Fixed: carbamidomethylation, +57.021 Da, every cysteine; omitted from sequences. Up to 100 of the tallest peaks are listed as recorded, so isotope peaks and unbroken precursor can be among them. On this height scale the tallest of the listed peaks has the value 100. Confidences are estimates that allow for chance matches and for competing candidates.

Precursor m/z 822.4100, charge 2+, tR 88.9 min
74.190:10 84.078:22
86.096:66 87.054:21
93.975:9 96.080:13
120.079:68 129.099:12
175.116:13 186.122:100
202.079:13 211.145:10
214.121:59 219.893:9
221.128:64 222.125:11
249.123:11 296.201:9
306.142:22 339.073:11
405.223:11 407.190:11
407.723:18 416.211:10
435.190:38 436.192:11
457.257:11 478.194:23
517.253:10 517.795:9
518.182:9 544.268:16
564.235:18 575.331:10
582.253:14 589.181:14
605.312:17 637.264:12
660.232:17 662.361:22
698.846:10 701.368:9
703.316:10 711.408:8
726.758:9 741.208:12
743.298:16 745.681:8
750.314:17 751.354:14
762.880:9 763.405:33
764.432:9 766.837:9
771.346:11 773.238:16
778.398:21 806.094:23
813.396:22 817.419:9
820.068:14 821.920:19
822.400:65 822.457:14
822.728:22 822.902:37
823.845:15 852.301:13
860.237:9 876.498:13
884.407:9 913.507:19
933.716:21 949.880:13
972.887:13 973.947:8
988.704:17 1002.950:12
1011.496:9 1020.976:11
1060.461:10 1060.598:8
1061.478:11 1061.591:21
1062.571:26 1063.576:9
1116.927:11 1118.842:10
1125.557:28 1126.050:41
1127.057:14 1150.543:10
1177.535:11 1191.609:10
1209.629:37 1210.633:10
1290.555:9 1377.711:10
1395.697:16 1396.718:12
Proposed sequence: TFGEFGELTSVAVMR
Chance of being right: 0.99
Precursor mass error: +1.8 ppm
Intensity explained: 39%
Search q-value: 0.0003
Order not fixed by the main ion series: T1-F2, G6-E7, V11-A12, V13-M14
Fragment ions:
mz,ion
175.116,y1
405.223,y3
575.331,y5
662.361,y6
763.405,y7
876.498,y8
1062.571,y10
1209.629,y11
605.312,y11^2
1395.697,y13
249.123,b2
306.142,b3
435.190,b4
582.253,b5
1191.609,y11-H2O
762.880,y14-H2O^2
564.235,b5-H2O
750.314,b7-H2O
1150.543,b11-H2O
221.128,a2
407.190,a4
813.396,prec-H2O^2
822.400,prec^2
86.096,imm. L/I
120.079,imm. F
436.192,b4 M+1
822.902,prec^2 M+1
1063.576,y10 M+1
1210.633,y11 M+1

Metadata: The specimen is from Morus alba. Sample details: material: suspension culture cells; extract: total protein, phenol extraction, tryptic digest. The protease here was trypsin. Instrument: 6550 iFunnel Q-TOF LC/MS, CID.